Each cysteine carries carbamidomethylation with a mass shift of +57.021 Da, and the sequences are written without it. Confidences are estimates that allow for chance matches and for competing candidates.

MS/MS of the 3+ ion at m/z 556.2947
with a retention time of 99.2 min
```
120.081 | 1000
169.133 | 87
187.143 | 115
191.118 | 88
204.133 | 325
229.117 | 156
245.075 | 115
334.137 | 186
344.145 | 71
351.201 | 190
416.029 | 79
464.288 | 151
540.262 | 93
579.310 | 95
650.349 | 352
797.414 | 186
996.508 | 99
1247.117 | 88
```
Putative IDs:
  LTIDEVAGAFADLFGK (confidence 0.90)
PTMs: none | Error: +0.5 ppm | Intensity explained: 87% | Protein match: NmrA-like domain-containing protein (PHATRDRAFT_50525, B7GED7) | Residues: 257-272
Ions assigned: y2 204.133, y3 351.201, y4 464.288, y5 579.310, y6 650.349, y7 797.414, y10 996.508, a2 187.143, int(ID) 229.117, int(DE) 245.075, int(FAD) 334.137, int(DEV) 344.145, imm F 120.081

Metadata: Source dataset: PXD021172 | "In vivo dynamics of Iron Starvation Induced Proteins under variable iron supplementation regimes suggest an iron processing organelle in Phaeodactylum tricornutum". The sample comes from Phaeodactylum tricornutum. Conditions of this sample: material: cells. The proteins had been digested by trypsin. Instrument for these spectra: Q Exactive Plus.